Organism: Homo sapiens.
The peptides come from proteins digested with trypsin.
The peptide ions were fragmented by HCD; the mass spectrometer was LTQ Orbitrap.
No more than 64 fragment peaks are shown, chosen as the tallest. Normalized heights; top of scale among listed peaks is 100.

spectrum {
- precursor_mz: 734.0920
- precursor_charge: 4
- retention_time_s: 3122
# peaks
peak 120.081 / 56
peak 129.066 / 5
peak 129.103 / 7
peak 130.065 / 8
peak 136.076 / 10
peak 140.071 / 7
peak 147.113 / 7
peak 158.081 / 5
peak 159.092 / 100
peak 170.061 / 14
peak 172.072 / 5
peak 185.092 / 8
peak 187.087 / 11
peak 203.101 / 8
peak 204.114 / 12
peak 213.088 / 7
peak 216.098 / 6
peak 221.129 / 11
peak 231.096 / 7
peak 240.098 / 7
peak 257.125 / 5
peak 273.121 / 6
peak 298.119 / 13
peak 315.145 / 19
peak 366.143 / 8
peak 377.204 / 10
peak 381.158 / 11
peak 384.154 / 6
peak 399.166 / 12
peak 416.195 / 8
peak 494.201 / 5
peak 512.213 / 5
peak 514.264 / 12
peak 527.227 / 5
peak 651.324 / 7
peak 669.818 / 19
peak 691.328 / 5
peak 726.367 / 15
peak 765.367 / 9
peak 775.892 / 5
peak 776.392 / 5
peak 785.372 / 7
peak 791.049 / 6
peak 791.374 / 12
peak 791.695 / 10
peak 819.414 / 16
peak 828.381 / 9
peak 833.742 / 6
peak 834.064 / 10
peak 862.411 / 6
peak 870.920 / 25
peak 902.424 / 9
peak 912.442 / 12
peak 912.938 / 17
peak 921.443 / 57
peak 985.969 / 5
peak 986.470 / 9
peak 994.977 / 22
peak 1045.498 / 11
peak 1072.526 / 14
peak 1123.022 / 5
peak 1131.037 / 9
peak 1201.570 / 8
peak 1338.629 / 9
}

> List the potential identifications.
1. ETWQQGNTFTCSVLHEGLHNHHTEK (almost certain)

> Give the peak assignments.
imm(F) at 120.081, y(1)-18 at 129.103, y(1) at 147.113, imm(W) at 159.092, int(GN) at 172.072, a(2) at 203.101, b(2)-18 at 213.088, int(NT) at 216.098, b(2) at 231.096, int(QQ) at 257.125, int(GNT) at 273.121, int(WQ) at 315.145, y(3) at 377.204, b(3)-18 at 399.166, int(TWQ) at 416.195, y(4) at 514.264, b(4)-18 at 527.227, y(5) at 651.324, y(11)(2+) at 669.818, y(12)(2+) at 726.367, y(6) at 765.367, y(13)(2+) at 775.892, y(13)(2+) isotope at 776.392, y(14)(2+) at 819.414, y(15)-17(2+) at 862.411, y(15)(2+) at 870.920, y(7) at 902.424, y(16)-18(2+) at 912.442, y(16)-17(2+) at 912.938, y(16)(2+) at 921.443, y(17)-18(2+) at 985.969, y(17)-17(2+) at 986.470, y(17)(2+) at 994.977, y(18)(2+) at 1045.498, y(9) at 1072.526, y(20)(2+) at 1131.037, y(10) at 1201.570, y(11) at 1338.629

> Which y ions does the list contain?
y1, y3, y4, y5, y6, y7, y9, y10, y11, y12, y13, y14, y15, y16, y17, y18 and y20.

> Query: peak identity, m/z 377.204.
What appears at m/z 377.204 is y(3), namely the last 3 residues (TEK), charge 1+.

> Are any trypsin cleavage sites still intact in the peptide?
Missed sites: 0.